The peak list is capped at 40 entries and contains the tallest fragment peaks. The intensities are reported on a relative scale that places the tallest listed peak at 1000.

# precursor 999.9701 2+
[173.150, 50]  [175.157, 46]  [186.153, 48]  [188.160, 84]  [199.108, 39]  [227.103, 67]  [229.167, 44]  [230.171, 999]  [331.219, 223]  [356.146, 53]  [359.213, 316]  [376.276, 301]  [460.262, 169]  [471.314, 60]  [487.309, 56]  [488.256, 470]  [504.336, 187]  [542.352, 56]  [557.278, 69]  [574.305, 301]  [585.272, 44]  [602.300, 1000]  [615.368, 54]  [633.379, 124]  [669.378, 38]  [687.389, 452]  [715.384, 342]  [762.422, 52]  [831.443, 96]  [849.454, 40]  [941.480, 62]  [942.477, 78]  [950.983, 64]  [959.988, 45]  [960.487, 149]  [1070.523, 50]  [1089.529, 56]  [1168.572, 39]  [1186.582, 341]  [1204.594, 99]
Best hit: [TMT6plex]-EENLPEES[Phospho]EEQK[TMT6plex]
Match confidence: confident, 99%
Molecular formula: C75[13C]8H134N17[15N]2O35P | Monoisotopic mass: 1997.9236 Da | Precursor error: +1.0 ppm | Explained intensity: 88% | From protein: Golgi integral membrane protein 4 (Golim4, Q8BXA1) | Observed mass: 1997.926 Da | Order taken from the database: P5-E6
Fragment ions:
  602.300 b3
  230.171 intact tag
  488.256 b2
  687.389 a4
  715.384 b4
  1186.582 y8-H3PO4
  359.213 b1
  574.305 a3
  376.276 y1
  331.219 a1
  504.336 y2
  460.262 a2
  960.487 y6-H3PO4
  633.379 y3
  831.443 y5-H3PO4
  227.103 int. PE
  950.983 prec-H3PO4(2+)
  941.480 b6
  487.309 y2-NH3
  1089.529 y7-H3PO4
  615.368 y3-H2O
  356.146 int. PEE
  762.422 y4
  1070.523 b7
  585.272 b3-NH3
  199.108 int. PE-CO

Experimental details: Sample organism: Mus musculus.